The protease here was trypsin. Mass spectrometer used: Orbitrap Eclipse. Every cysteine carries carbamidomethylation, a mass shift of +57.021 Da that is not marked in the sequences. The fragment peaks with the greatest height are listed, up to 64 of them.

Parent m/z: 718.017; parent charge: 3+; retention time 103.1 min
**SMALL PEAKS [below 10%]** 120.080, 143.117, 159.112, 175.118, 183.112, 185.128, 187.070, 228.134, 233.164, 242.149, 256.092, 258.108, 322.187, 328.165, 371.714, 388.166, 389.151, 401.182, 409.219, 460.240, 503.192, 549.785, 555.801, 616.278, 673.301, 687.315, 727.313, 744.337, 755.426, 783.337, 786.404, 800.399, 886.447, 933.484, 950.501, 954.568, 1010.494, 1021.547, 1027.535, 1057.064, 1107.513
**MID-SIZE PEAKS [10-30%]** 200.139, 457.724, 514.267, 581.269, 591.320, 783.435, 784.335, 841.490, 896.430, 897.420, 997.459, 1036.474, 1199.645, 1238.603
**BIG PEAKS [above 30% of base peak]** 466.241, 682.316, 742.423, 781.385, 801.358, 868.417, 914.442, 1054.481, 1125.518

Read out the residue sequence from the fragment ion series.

Since the precursor at m/z 718.017 has charge 3+, its neutral mass is 2151.029 Da.

Reading the y ions from the C-terminus, with water plus a proton (19.018) as the start:
y1 175.118: +156.100 = R
y2 322.187: +147.069 = F
y3 409.219: +87.032 = S
y4 466.241: +57.022 = G
y5 581.269: +115.028 = D
y6 682.316: +101.047 = T
y7 781.385: +99.069 = V
y8 868.417: +87.032 = S
y9 997.459: +129.042 = E
y10 1054.481: +57.022 = G
y11 1125.518: +71.037 = A
y12 1238.603: +113.085 = L/I
How far from the last y ion to MH+? 913.43 = a gap, not read here

The b-ion series, read from the N-terminus, with a start of 1.007 (one proton):
b2 228.134: +227.127 = a gap consistent with A + R, or L/I + N, or Q + V
b3 388.166: +160.032 = C(+57.02)
b4 503.192: +115.026 = D
b5 616.278: +113.086 = L/I
b6 673.301: +57.023 = G
b7 744.337: +71.036 = A
b8 801.358: +57.021 = G
b9 914.442: +113.084 = L/I

The steps fix {227.127}CDLGAGLLAGESVTDGSFR, where a mass stands for residues that they leave open. I and L are not distinguished.

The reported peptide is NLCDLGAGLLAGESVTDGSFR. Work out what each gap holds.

NL accounts for the 227.127 gap (calc. 227.127).
Its calculated mass is 2151.027 Da, and the precursor gives 2151.029.

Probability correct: 0.99
Interpreted peaks: 120.080 Imm-F; 175.118 y1; 185.128 internal LA; 187.070 internal GE; 200.139 a2; 228.134 b2; 242.149 internal LGA; 258.108 internal AGE; 322.187 y2; 388.166 b3; 389.151 internal LCD; 409.219 y3; 466.241 y4; 503.192 b4; 581.269 y5; 616.278 b5; 673.301 b6; 682.316 y6; 727.313 b7-NH3; 744.337 b7; 781.385 y7; 784.335 b8-NH3; 801.358 b8; 868.417 y8; 886.447 a9; 896.430 b9-H2O; 897.420 b9-NH3; 914.442 b9; 997.459 y9; 1010.494 b10-NH3; 1036.474 y10-H2O; 1054.481 y10; 1107.513 y11-H2O; 1125.518 y11; 1238.603 y12
Further peaks fit a co-eluting peptide: SRPEVLTPFTAIVPAAGLGTR (3+, m/z 718.41): 742.423 y8; 783.435 b7; 841.490 y9; 954.568 y10; 1199.645 b11